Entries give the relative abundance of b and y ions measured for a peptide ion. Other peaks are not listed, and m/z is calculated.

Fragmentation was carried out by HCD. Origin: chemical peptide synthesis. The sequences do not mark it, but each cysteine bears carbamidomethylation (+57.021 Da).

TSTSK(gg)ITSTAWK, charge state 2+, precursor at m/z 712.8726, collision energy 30
147.113   250 y1
189.087   230 b2
290.135   30 b3
333.192   360 y2
377.167   20 b4
404.229   170 y3
505.277   130 y4
524.793   190 y8^2
568.309   330 y9^2
592.309   410 y5
618.833   490 y10^2
662.349   130 y11^2
693.357   999 y6
732.389   180 b6
806.441   899 y7
833.436   60 b7
920.468   20 b8
1021.516   40 b9
1048.579   330 y8
1092.553   90 b10
1135.611   410 y9
1236.658   200 y10
1278.632   40 b11
1323.690   20 y11

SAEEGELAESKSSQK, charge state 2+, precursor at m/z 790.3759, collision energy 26
147.113   150 y1
159.076   220 b2
275.171   60 y2
288.119   250 b3
362.203   110 y3
417.162   230 b4
449.235   300 y4
474.183   110 b5
489.267   30 y9^2
553.788   30 y10^2
577.330   110 y5
582.299   280 y11^2
603.226   310 b6
646.820   519 y12^2
664.362   450 y6
711.341   789 y13^2
716.310   270 b7
717.323   70 b14^2
746.860   130 y14^2
787.347   240 b8
793.405   629 y7
864.442   999 y8
916.389   140 b9
977.526   699 y9
1003.421   40 b10
1106.569   180 y10
1131.516   50 b11
1163.590   549 y11
1218.548   80 b12
1292.633   190 y12
1305.580   50 b13
1421.675   40 y13
1433.639   80 b14

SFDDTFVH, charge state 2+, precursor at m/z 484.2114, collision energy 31
156.077   999 y1
235.108   250 b2
255.145   360 y2
350.135   40 b3
402.214   110 y3
440.695   10 y7^2
503.261   160 y4
618.288   180 y5
733.315   589 y6
880.384   20 y7

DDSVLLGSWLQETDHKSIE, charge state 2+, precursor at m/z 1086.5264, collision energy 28
318.093   60 b3
417.162   120 b4
476.271   30 y4
530.246   130 b5
613.330   50 y5
643.330   50 b6
700.351   20 b7
728.357   20 y6
765.365   30 y13^2
787.383   10 b8
821.907   60 y14^2
829.405   30 y7
878.449   60 y15^2
927.983   20 y16^2
956.458   40 b17^2
958.448   30 y8
971.499   50 y17^2
1013.000   60 b18^2
1029.013   30 y18^2
1086.547   999 b10
1199.590   40 y10
1385.670   20 y11
1529.723   20 y13

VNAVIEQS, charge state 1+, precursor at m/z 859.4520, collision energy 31
214.119   300 b2
234.108   160 y2
285.156   929 b3
363.151   50 y3
384.224   999 b4
476.235   50 y4
497.308   190 b5
575.304   20 y5
626.351   80 b6
754.409   20 b7

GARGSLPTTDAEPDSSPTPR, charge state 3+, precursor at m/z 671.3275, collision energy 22
272.172   20 y2
320.182   10 b7^2
370.706   20 b8^2
421.230   20 b9^2
428.712   809 y8^2
429.220   280 b5
470.272   90 y4
478.743   200 b10^2
493.233   40 y9^2
514.262   310 b11^2
542.305   170 b6
557.304   50 y5
578.783   450 b12^2
627.310   10 b13^2
636.789   20 y12^2
644.336   70 y6
728.339   20 b15^2
735.839   30 y14^2
740.405   60 b8
759.363   40 y7
771.855   20 b16^2
841.453   50 b9
856.416   999 y8
956.480   60 b10
985.458   90 y9
1027.517   80 b11
1056.496   30 y10
1156.559   330 b12
1171.523   20 y11

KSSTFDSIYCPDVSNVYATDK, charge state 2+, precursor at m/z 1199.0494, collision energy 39
147.113   480 y1
216.134   130 b2
262.140   669 y2
303.166   80 b3
363.187   859 y3
434.225   739 y4
551.282   250 b5
597.288   999 y5
666.309   390 b6
696.356   240 y6
753.341   240 b7
810.399   210 y7
866.425   310 b8
897.431   300 y8
1029.489   300 b9
1189.519   320 b10
1208.579   300 y11
1368.610   140 y12
1401.599   160 b12

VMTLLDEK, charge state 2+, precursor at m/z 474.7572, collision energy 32
147.113   120 y1
231.116   240 b2
276.155   390 y2
332.164   60 b3
391.182   320 y3
504.266   370 y4
617.350   210 y5
718.398   999 y6
849.439   270 y7

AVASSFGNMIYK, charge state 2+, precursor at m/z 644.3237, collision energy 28
147.113   120 y1
171.113   619 b2
242.150   200 b3
310.176   170 y2
329.182   60 b4
423.260   50 y3
436.720   30 y7^2
523.752   40 y9^2
668.344   50 y5
725.365   390 y6
872.433   350 y7
959.466   400 y8
1046.498   659 y9
1117.535   999 y10

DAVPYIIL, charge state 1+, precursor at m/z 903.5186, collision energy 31
187.071   360 b2
245.186   180 y2
286.140   480 b3
358.270   190 y3
383.193   400 b4
521.333   40 y4
546.256   370 b5
618.386   999 y5
659.340   410 b6
717.455   40 y6
772.424   70 b7

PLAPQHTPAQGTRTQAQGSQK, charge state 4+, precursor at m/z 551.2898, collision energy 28
147.113   40 y1
211.144   220 b2
275.171   10 y2
282.181   130 b3
322.679   180 b6^2
373.203   340 b7^2
419.225   20 y4
486.587   230 y14^3
507.293   70 b5
520.269   60 y15^3
547.283   430 y5
565.956   30 y16^3
581.302   60 y11^2
608.642   20 y17^3
640.993   390 y18^3
644.352   40 b6
645.331   100 y12^2
664.672   539 y19^3
680.850   70 y13^2
702.366   150 y20^3
729.376   999 y14^2
745.399   30 b7
779.900   130 y15^2
848.430   80 y16^2
912.459   10 y17^2
960.985   10 y18^2

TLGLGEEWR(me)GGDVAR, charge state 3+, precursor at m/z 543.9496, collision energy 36
175.119   150 y1
215.139   180 b2
246.156   10 y2
272.160   90 b3
345.224   240 y3
460.251   30 y4
465.749   150 y8^2
517.273   30 y5
530.270   60 y9^2
574.294   130 y6
594.791   30 y10^2
623.302   290 y11^2
679.844   100 y12^2
692.846   10 b13^2
700.351   90 b7
708.355   999 y13^2
744.411   10 y7
764.897   40 y14^2

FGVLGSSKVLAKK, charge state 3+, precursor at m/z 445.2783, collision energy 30
147.113   230 y1
205.097   490 b2
275.208   100 y2
304.166   250 b3
387.266   60 y7^2
430.782   120 y8^2
459.293   679 y9^2
515.835   999 y10^2
565.369   210 y11^2
593.880   589 y12^2
686.492   110 y6
773.524   150 y7
776.430   30 b8
860.556   120 y8
917.578   480 y9
1030.662   100 y10

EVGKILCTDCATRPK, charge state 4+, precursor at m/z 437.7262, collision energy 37
147.113   143 y1
229.118   33 b2
244.166   461 y2
251.161   22 y4^2
286.679   33 y5^2
366.695   241 y6^2
400.267   252 y3
424.208   132 y7^2
474.732   132 y8^2
501.314   867 y4
527.319   11 b5
554.747   263 y9^2
572.352   999 y5
611.289   88 y10^2
667.831   33 y11^2
732.382   823 y6
847.409   461 y7
948.457   296 y8
1108.487   121 y9
1221.571   22 y10